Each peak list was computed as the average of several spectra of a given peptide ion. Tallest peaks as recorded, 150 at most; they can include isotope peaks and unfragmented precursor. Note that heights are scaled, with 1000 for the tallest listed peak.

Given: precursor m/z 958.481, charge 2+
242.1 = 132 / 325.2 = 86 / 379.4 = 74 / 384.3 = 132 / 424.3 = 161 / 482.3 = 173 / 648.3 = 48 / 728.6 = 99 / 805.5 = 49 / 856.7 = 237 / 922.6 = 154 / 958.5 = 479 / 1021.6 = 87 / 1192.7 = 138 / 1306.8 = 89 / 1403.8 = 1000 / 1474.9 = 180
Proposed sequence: EAVAAAPDYGDGAFVVHVK, probability 90%
Elemental formula: C87H130N22O27
Monoisotopic mass: 1914.9476 Da
Intensity explained: 58%
Backbone bonds with an ion: 6 of 18
Order taken from the database: E1-A5, D8-D11, G12-A13, F14-V15, V16-K19
Peak annotations: {"424.3": "b5-H2O", "482.3": "y4", "728.6": "y6", "856.7": "y8", "1306.8": "y12", "1403.8": "y13", "1474.9": "y14"}

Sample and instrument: Sampled organism(s): Zea mays. Ion dissociation was performed by HCD. Fragments were measured at unit resolution, so match them within 0.5 m/z.